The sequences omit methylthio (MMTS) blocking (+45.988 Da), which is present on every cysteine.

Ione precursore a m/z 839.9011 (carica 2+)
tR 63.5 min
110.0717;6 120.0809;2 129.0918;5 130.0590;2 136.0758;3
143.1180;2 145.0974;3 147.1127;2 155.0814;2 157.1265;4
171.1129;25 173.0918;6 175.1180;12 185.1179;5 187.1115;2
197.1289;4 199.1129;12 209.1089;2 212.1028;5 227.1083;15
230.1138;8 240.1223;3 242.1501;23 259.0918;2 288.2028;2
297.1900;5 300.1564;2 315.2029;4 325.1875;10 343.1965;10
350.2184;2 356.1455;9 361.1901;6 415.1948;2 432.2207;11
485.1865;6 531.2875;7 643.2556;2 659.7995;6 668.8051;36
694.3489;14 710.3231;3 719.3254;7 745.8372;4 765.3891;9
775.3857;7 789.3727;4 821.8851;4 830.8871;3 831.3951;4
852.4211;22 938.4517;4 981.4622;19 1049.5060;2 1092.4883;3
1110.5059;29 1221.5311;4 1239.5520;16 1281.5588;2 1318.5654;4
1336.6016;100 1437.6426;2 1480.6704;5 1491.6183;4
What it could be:
1. LGATPEEESAYVAGER	0.99
Modifications: none; Molecular formula: C71H111N19O28; Calculated mass: 1677.7846 Da; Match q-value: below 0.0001; Organism: Gallus gallus; Order not shown by the fragments: L1-G2, A13-E15
Peak identities:
175.1180: y(1)
432.2207: y(4)
531.2875: y(5)
694.3489: y(6)
765.3891: y(7)
852.4211: y(8)
981.4622: y(9)
1110.5059: y(10)
1239.5520: y(11)
1336.6016: y(12)
668.8051: y(12) 2+
1437.6426: y(13)
719.3254: y(13) 2+
171.1129: b(2)
242.1501: b(3)
343.1965: b(4)
415.1948: y(4)-NH3
1092.4883: y(10)-H2O
1221.5311: y(11)-H2O
659.7995: y(12)-H2O 2+
710.3231: y(13)-H2O 2+
745.8372: y(14)-H2O 2+
325.1875: b(4)-H2O
143.1180: a(2)
315.2029: a(4)
830.8871: p-H2O 2+
831.3951: p-NH3 2+
145.0974: int. AT-CO
155.0814: int. AT-H2O
173.0918: int. AT
212.1028: int. GAT-H2O
230.1138: int. GAT
259.0918: int. EE
356.1455: int. PEE
485.1865: int. PEEE
643.2556: int. PEEESA
136.0758: immonium Y

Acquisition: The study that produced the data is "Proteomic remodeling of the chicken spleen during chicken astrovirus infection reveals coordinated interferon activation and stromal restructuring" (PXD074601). The origin of the sample is Gallus gallus. Sample conditions: strain: specific-pathogen-free White Leghorn; material: spleen; time: 4 days post-infection. Enzyme: trypsin. Spectra were acquired on Q Exactive.